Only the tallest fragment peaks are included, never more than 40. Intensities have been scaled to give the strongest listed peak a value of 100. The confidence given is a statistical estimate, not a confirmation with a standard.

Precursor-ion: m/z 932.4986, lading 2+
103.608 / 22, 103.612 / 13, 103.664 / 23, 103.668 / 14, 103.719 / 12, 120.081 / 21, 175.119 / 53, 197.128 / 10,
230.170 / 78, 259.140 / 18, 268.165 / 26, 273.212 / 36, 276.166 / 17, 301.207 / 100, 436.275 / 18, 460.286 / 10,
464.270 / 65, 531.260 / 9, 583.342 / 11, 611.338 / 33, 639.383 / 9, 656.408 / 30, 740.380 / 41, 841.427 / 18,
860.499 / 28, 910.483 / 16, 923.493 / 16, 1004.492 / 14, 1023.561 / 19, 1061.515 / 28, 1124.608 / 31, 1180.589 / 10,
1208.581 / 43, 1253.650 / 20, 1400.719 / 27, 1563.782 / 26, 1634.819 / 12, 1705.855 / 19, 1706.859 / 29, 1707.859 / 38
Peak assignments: 175.119 y1, 276.166 y2, 460.286 y4, 656.408 y6, 860.499 y8, 1023.561 y9, 1124.608 y10, 1253.650 y11, 1400.719 y12, 1563.782 y13, 301.207 b1, 464.270 b2, 611.338 b3, 740.380 b4, 841.427 b5, 1004.492 b6, 1061.515 b7, 1208.581 b8, 259.140 y2-NH3, 639.383 y6-NH3, 273.212 a1, 436.275 a2, 583.342 a3, 1180.589 a8, 923.493 p-H2O++, 197.128 internal-PV, 268.165 internal-PVA, 120.081 imm. F, 230.170 cleaved tag
Call: [+229.1629]-AYFETYGFPVAITR - 0.99
Calculated mass: 1862.9770 Da; Share of listed intensity explained: 80%; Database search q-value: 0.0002; Protein: dTDP-glucose 4,6-dehydratase (rfbB, A0ABX6NBG7); Protein positions: 166-179; Taxon: Oceanidesulfovibrio marinus; Measured neutral mass: 1862.983 Da

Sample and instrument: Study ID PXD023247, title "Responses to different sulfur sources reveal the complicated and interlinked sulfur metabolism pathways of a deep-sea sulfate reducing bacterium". Species of origin: Oceanidesulfovibrio marinus. The peptides come from proteins digested with trypsin. Fragmentation by HCD; spectra measured on Q Exactive Plus.